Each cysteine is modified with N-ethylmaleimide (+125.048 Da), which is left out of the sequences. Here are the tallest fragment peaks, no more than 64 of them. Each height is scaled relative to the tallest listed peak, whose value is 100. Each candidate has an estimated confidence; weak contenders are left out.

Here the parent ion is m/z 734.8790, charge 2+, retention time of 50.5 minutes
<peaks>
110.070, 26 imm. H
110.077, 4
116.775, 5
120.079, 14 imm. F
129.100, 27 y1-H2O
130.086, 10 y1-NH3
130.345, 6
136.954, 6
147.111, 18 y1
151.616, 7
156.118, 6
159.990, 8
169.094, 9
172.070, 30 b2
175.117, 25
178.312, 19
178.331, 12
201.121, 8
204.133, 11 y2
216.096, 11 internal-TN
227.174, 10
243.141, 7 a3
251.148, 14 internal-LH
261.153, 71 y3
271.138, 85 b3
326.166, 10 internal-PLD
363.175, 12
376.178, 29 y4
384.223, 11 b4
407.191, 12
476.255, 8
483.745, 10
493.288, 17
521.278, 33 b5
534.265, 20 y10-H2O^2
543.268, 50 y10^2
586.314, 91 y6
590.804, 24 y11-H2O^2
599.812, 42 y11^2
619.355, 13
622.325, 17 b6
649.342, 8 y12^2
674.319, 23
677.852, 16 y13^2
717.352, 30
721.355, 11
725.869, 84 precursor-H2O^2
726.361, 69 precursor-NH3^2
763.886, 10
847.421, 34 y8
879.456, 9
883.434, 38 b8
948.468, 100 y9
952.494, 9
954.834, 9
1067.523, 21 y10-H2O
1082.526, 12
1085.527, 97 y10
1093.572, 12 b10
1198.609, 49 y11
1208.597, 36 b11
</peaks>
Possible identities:
1) NGVLHTNFPLDGGK | almost certain, 99%
Formula: C65H101N19O20
Monoisotopic mass: 1467.7470 Da
Precursor mass error: -2.4 ppm
Backbone bonds with an ion: 11 of 13
Observed mass: 1467.743 Da
Order not shown by the fragments: N7-F8, P9-L10

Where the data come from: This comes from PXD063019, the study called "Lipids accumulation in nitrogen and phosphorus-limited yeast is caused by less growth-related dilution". Species listed for the study: Yarrowia lipolytica and Rhodotorula toruloides. Sample details: strain: IFO0880; material: cells; method: label-free data-dependent acquisition, Orbitrap Fusion Lumos. Enzyme: trypsin. Fragmentation technique: HCD.